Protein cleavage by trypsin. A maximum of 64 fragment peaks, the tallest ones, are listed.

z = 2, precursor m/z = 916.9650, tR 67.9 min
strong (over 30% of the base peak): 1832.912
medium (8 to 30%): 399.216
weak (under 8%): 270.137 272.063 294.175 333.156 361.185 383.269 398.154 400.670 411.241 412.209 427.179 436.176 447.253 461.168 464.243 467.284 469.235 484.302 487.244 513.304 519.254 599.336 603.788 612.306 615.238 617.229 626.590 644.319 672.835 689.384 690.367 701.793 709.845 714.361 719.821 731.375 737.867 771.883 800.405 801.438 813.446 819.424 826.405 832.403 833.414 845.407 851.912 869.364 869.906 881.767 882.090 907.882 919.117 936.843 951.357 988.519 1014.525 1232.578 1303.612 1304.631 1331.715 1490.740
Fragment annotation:
y7+	689.384
y10+ +GLE	988.519
b4+	399.216
b6+ +IS	599.336
b7+ +D	714.361
b8+ +M	845.407
y8-H2O+	800.405
y13-H2O+	1303.612
y17-NH3++	851.912
precursor+	1832.912
Ranking: {"IGVEISDMGLEGVSEGIK": 0.90}
Calculated monoisotopic mass: 1831.9237 Da
Cleavages seen: 5 of 17
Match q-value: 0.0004
Residues the ladder does not order: I1-E4, I5-S6, G9-E11, G12-K18